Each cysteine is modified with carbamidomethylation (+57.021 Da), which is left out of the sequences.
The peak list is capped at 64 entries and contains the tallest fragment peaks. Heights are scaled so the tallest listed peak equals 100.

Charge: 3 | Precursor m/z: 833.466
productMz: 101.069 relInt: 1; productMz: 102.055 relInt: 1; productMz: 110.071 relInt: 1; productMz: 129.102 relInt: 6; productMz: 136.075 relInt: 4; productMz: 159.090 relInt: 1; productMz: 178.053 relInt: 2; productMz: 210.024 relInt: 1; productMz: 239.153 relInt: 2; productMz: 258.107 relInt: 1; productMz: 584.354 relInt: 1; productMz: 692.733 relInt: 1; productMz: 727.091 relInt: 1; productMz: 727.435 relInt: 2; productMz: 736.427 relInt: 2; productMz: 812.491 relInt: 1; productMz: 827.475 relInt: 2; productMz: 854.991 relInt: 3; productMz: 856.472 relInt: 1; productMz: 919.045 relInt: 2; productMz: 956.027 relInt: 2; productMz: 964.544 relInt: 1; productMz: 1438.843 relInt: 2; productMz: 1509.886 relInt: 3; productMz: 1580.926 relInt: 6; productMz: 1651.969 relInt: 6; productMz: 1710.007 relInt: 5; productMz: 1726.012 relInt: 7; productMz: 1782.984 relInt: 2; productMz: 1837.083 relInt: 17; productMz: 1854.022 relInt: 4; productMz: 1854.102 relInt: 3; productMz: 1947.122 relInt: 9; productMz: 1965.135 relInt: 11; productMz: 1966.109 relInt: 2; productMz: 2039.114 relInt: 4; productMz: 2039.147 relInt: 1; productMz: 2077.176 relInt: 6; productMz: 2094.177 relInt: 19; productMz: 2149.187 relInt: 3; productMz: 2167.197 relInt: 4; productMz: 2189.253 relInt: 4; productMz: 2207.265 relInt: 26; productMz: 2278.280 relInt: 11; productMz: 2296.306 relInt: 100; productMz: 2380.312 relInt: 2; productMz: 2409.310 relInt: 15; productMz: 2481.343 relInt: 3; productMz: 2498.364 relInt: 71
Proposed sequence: SDPRLRQFLQKSLAAAAGKQELA (0.90)
Formula: C109H184N34O33
Explained intensity: 56%
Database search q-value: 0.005
Source protein: Somatostatin (SST, P61278)
Position in protein: 27-49
Protein's organism: Homo sapiens
Neutral mass: 2497.376 Da
Residues whose order the peaks leave open: S1-D2, P3-A15, E21-L22
Assignments:
y21 2296.306
b15(2+) 856.472
b16 1782.984
b17 1854.022
b18(2+) 956.027
b19 2039.147
b20 2167.197
b22 2409.310
y21-H2O 2278.280
b20-H2O 2149.187
precursor 2498.364
imm(Q) 101.069
imm(E) 102.055

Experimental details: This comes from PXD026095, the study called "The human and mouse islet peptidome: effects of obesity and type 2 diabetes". Organisms in this study: Homo sapiens and Mus musculus. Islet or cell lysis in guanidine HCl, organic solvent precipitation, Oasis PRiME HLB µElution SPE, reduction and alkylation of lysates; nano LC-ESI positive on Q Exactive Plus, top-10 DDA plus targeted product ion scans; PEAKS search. No protease was used to prepare these peptides.